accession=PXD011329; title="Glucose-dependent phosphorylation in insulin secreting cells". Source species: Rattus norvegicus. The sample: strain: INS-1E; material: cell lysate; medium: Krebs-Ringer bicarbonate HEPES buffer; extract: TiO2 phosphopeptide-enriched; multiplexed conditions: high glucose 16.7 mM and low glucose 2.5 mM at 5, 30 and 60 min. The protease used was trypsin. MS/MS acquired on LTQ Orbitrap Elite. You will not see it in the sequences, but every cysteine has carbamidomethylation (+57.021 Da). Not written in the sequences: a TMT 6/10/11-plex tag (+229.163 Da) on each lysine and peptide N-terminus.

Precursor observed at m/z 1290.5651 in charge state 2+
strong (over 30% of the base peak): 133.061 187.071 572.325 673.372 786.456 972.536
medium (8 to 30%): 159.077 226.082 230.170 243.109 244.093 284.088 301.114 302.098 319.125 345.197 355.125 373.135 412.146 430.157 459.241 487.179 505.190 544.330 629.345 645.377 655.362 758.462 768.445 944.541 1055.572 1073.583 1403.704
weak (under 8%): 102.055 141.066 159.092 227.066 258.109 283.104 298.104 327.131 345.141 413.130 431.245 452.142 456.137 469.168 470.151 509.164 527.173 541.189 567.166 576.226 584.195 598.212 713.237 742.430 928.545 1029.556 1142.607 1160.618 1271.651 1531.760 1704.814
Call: DNLTLWTSENQGDEGDAGEGEN [firm, 99%]
Modifications: only the fixed ones; Chemical formula: C102[13C]4H159N28[15N]O46; Calculated monoisotopic mass: 2579.1099 Da; Bond coverage: 14 of 21; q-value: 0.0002; Protein match: 14-3-3 protein beta/alpha (Ywhab, P35213); Residues: 225-246; Measured neutral mass: 2579.116 Da; Stretches of unproven order: E9-N10, G12-D16, G18-E19, G20-E21
Peak assignments: 133.06 y1, 319.13 y3, 505.19 y5, 576.23 y6, 345.20 b1, 459.24 b2, 572.33 b3, 673.37 b4, 786.46 b5, 972.54 b6, 1073.58 b7, 1160.62 b8, 1403.70 b10, 1531.76 b11, 244.09 y2-18, 301.11 y3-18, 302.10 y3-17, 430.16 y4-18, 487.18 y5-18, 655.36 b4-18, 768.45 b5-18, 1055.57 b7-18, 1142.61 b8-18, 1271.65 b9-18, 431.25 a2, 544.33 a3, 645.38 a4, 758.46 a5, 944.54 a6, 159.08 int(EG-28), 187.07 int(EG), 243.11 int(NQ), 258.11 int(AGE), 373.14 int(EGDA), 102.06 imm. E, 159.09 imm. W, 230.17 whole tag